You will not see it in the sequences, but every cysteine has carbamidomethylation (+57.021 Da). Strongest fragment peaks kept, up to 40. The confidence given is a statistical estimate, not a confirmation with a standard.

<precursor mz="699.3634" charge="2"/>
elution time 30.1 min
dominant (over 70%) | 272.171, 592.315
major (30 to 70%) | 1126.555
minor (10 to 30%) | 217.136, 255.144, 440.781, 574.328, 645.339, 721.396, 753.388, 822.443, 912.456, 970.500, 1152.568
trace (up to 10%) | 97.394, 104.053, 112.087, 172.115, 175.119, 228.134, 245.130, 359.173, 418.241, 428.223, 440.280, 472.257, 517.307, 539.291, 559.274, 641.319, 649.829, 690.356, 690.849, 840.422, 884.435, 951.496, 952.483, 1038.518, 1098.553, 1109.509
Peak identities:
* 592.315 = y10^2+
* 272.171 = y2
* 1126.555 = b10
* 217.136 = int. MI-CO
* 753.388 = b7
* 645.339 = y5
* 970.500 = y8
* 255.144 = y2-NH3
* 649.829 = y11^2+
* 175.119 = y1
* 690.849 = precursor-NH3^2+
* 245.130 = int. MI
* 428.223 = b4
* 104.053 = immonium M
* 1098.553 = a10
* 690.356 = precursor-H2O^2+
* 952.483 = y8-H2O
* 884.435 = b8
* 112.087 = immonium R-NH3
* 641.319 = y11-NH3^2+
Peptide matches: {"VN[+0.9840]GRPLDMIEPR": "99%"}
Precursor error: -0.7 ppm
Matched intensity: 73%
Bonds covered: 7 of 11
From protein: Small ribosomal subunit protein uS9 (NEZAVI_LOCUS3008, A0A9P0H215)
Neutral mass: 1396.712 Da
Order not fixed by the main ion series: G3-R4, P5-D7, I9-E10

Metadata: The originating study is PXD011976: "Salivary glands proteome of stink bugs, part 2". The sample analysed here came from Nezara viridula. Protease for the digest: trypsin. Instrument for these spectra: Q Exactive Plus.